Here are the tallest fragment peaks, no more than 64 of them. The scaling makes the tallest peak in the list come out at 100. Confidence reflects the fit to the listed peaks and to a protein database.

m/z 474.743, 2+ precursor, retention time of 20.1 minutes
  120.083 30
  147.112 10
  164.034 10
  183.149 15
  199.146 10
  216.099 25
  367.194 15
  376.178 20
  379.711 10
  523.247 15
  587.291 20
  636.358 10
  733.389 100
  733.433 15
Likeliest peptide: SQPIFNDK
Match probability: 0.99
Also possible: nothing close
Molecular formula: C42H65N11O14
Calculated monoisotopic mass: 947.4712 Da
Explained intensity: 71%
Bonds covered: 4 of 7
Protein: Maltodextrin phosphorylase (malP, P00490)
Protein's organism: Escherichia coli
Precursor neutral mass: 947.471 Da
Order taken from the database: S1-Q2, P3-I4, N6-D7
Fragment annotation:
  120.083 30 [immonium F]
  147.112 10 [y1]
  164.034 10 [?]
  183.149 15 [?]
  199.146 10 [?]
  216.099 25 [b2]
  367.194 15 [y6++]
  376.178 20 [y3]
  379.711 10 [?]
  523.247 15 [y4]
  587.291 20 [?]
  636.358 10 [?]
  733.389 100 [y6]
  733.433 15 [?]

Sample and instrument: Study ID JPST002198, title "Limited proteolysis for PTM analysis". Proteins were subjected to digestion with trypsin. Instrument used: TripleTOF 5600.